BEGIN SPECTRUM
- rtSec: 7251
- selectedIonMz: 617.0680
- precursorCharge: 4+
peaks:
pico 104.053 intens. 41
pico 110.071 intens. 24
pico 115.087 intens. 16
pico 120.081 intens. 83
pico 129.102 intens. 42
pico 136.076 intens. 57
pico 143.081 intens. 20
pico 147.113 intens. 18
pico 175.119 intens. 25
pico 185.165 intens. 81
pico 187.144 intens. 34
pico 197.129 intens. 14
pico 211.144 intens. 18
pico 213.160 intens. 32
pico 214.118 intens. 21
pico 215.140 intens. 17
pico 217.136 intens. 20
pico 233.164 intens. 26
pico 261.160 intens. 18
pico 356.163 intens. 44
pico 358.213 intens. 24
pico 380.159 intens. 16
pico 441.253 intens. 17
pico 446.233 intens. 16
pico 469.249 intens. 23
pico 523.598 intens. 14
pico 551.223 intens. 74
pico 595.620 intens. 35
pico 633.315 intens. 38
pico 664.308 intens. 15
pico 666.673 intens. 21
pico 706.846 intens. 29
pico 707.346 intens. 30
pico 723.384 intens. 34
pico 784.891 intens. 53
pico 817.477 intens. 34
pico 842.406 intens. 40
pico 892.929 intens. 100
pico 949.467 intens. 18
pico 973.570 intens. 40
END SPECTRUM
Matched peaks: 175.12 -> y(1) +R; 446.23 -> y(4) +EAA; 706.85 -> y(12)²⁺; 784.89 -> y(14)²⁺ +GV; 523.60 -> y(14)³⁺; 842.41 -> y(15)²⁺ +D; 892.93 -> y(16)²⁺ +T; 595.62 -> y(16)³⁺; 949.47 -> y(17)²⁺ +I; 633.32 -> y(17)³⁺; 356.16 -> b(3) +(-17.03)-QLM; 469.25 -> b(4) +I; 197.13 -> a(2); 441.25 -> a(4); 358.21 -> LMI internal; 104.05 -> imm. M; 110.07 -> imm. H; 707.35 -> y(12)²⁺ isotope
Putative peptide: (-17.03)-QLMIVITDGVSHDRDKLDEAAR 90%
PTMs: cyclisation to pyroglutamate on the N-terminus
Calculated mass: 2464.2380 Da
Matched intensity: 44%
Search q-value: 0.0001
Source protein: Collagen alpha-5(VI) chain (Col6a5, A6H584)
Species: Mus musculus
Measured neutral mass: 2464.243 Da
Order taken from the database: Q1-M3, G9-V10, S11-D18, E19-A21

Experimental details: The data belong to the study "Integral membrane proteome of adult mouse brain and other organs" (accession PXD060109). Species sampled: Mus musculus. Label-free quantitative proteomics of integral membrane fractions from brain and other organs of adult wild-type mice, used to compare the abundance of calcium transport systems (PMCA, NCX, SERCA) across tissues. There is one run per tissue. The sample: genotype: wild type; material: bladder; extract: integral membrane fraction (carbonate-extracted); time: adult. Proteins were cut into peptides with trypsin.